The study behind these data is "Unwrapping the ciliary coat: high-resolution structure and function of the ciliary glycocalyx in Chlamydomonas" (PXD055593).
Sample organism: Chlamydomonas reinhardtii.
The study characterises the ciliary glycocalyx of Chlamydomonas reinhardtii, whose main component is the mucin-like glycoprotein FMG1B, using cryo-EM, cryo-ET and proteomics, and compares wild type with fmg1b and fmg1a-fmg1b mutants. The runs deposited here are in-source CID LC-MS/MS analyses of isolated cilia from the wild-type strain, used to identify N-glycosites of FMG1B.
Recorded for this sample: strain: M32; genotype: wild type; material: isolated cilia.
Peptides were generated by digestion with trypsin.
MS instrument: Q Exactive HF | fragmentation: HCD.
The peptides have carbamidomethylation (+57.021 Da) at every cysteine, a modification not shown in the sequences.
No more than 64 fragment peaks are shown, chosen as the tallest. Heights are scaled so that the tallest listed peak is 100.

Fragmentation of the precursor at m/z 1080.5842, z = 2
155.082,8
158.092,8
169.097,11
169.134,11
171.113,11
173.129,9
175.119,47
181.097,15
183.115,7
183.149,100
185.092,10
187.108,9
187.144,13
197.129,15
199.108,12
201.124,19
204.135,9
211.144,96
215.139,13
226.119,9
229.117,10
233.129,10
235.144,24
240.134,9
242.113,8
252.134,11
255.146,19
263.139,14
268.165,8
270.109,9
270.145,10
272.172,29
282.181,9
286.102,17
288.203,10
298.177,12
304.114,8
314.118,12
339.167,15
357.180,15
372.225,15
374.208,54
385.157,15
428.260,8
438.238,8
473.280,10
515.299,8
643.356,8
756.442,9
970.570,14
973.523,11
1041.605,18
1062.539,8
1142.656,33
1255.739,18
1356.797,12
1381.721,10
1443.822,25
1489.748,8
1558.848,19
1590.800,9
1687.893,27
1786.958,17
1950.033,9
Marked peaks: 175.119 is y1 +R, 272.172 is y2 +P, 428.260 is y4 +GV, 515.299 is y5 +S, 643.356 is y6 +Q, 756.442 is y7 +L, 970.570 is y9 +TL, 1041.605 is y10 +A, 1142.656 is y11 +T, 1255.739 is y12 +L, 1356.797 is y13 +T, 1443.822 is y14 +S, 1558.848 is y15 +D, 1687.893 is y16 +E, 1786.958 is y17 +V, 1950.033 is y18 +Y, 211.144 is b2 +PI, 374.208 is b3 +Y, 473.280 is b4 +V, 158.092 is y1-NH3, 255.146 is y2-NH3, 183.149 is a2, 169.134 is internal VP-CO, 187.144 is internal TL-CO, 197.129 is internal VP, 201.124 is internal VE-CO, 215.139 is internal TL, 229.117 is internal VE, 235.144 is internal YV-CO, 263.139 is internal YV, 286.102 is internal DST-H2O, 304.114 is internal DST
First choice: PIYVEDSTLTATLLQSGVPR
Assignment confidence: 99%
Theoretical neutral mass: 2159.1474 Da | Error: +3.0 ppm | Share of listed intensity explained: 69% | Bonds covered: 16 of 19 | Taxon: Chlamydomonas reinhardtii | Neutral mass: 2159.154 Da | Termini: one end was not made by the enzyme | Residues the ladder does not order: P1-I2, T12-L13, G17-V18